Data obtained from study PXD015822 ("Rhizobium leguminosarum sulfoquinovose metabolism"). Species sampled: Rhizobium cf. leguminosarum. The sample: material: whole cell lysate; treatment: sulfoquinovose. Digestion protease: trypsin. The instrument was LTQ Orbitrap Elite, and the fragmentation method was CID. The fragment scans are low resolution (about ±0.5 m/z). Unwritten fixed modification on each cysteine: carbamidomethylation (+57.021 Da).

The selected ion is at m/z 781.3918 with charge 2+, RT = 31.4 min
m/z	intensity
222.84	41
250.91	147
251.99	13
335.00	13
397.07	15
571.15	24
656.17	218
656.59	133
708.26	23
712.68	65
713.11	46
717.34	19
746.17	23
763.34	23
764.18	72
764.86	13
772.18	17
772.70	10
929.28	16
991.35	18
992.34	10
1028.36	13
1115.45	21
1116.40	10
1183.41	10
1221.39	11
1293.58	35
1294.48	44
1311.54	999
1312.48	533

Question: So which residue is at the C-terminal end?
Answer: Residue: lysine (K).

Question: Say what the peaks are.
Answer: y5 571.15, y10 1115.45, y12 +PV 1311.54, y12^2+ 656.17, y13^2+ +I 712.68, b2 +HI 250.91, b9 991.35, b13^2+ 708.26, y12-H2O 1293.58, y12-NH3 1294.48, b9 M+1 992.34, y10 M+1 1116.40, y12 M+1 1312.48

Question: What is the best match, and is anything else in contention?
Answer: {"HIPVSVNEDMVGHK": "99%"}

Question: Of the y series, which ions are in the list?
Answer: y5, y10, y12 and y13.

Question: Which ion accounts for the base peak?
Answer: Identity of m/z 1311.54: y12 - the last 12 residues (PVSVNEDMVGHK), charge 1+.

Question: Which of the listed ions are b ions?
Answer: b2, b9 and b13.

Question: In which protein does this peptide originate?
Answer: Small ribosomal subunit protein uS19 (rpsS, B5ZYT9, Rhizobium leguminosarum), residues 57 to 70.